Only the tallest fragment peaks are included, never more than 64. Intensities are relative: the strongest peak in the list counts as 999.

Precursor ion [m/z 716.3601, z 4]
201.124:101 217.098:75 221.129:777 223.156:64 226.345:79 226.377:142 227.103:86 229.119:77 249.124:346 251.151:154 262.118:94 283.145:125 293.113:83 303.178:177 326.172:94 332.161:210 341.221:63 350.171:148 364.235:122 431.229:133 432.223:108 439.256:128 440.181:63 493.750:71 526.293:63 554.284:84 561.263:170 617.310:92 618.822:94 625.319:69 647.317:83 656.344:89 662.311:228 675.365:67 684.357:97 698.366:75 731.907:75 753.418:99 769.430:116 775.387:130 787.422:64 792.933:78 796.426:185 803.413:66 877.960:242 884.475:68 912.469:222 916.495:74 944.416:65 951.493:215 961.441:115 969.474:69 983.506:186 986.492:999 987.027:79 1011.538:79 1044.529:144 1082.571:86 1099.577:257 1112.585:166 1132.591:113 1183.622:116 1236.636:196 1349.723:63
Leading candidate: FNKEQQN[+0.9840]AFYEILHLPNLTEEQR
Match confidence: 0.90
Alternative assignments: FNKEQQ[+0.9840]NAFYEILHLPNLTEEQR - 0.05
Localization is not certain.
Monoisotopic mass: 2861.3984 Da; Precursor mass error: +4.5 ppm; Share of listed intensity explained: 45%; Cleavages seen: 14 of 22; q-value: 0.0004; Taxon: Staphylococcus aureus
Assigned peaks for the first candidate: 303.178 = y2+; 432.223 = y3+; 561.263 = y4+; 662.311 = y5+; 986.492 = y8+; 493.750 = y8++; 1099.577 = y9+; 1236.636 = y10+; 618.822 = y10++; 1349.723 = y11+; 675.365 = y11++; 731.907 = y12++; 796.426 = y13++; 877.960 = y14++; 951.493 = y15++; 262.118 = b2+; 647.317 = b5+; 961.441 = b8+; 969.474 = y8-NH3+; 787.422 = y13-H2O++; 944.416 = b8-NH3+; 223.156 = int(LH-CO); 251.151 = int(LH); 293.113 = int(YE); 364.235 = int(ILH); 440.181 = int(FYE)

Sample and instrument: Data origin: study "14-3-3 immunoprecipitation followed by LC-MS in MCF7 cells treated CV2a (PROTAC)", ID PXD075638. The material is from Homo sapiens. Sample details: strain: MCF7; material: cells; extract: pan-14-3-3 immunoprecipitation. Digestion of the proteins employed trypsin. How were the spectra acquired? On Orbitrap Exploris 480, using HCD.